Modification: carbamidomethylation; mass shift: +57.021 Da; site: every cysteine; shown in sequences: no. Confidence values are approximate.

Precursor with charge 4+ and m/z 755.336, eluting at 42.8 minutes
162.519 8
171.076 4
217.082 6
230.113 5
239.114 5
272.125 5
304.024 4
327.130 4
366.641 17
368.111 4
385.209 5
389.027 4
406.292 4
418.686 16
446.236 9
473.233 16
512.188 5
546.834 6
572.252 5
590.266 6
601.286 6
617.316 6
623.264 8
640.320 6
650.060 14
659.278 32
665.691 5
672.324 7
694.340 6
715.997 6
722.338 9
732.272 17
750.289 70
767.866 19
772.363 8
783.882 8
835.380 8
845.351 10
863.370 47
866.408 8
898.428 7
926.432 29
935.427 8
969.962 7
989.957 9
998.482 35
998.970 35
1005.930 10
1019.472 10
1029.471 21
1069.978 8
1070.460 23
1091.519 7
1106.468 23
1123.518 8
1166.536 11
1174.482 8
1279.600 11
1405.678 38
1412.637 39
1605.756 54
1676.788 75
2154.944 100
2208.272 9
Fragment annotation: 239.114 b2, 327.130 internal PND, 366.641 b6-H2O++, 473.233 y4, 572.252 b5-H2O, 590.266 b5, 601.286 y6, 640.320 y12++, 672.324 y7, 732.272 b6-H2O, 750.289 b6, 783.882 y15++, 835.380 a7, 845.351 b7-H2O, 863.370 b7, 866.408 y9, 926.432 y18++, 969.962 y19++, 989.957 y20-NH3++, 998.482 y20++, 1029.471 y10, 1069.978 y21-NH3++, 1166.536 y11, 1279.600 y12
Candidates, best first:
1) HTSYTCICGSGNNSSILHYGHAGAPNDK [99%]
Modified residues: only the fixed ones | Chemical formula: C125H188N40O44S2 | Monoisotopic mass: 3017.3145 Da | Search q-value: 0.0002 | Protein: Xaa-Pro dipeptidase (LOC113118101, A0A6P6RBH2) | Observed mass: 3017.315 Da

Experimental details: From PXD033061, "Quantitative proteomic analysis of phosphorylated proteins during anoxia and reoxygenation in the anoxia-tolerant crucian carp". The sample material stems from Carassius carassius. The sample: material: brain; extract: phosphopeptides (TiO2 enrichment). enzyme=trypsin. The experiment used Q Exactive as its mass spectrometer.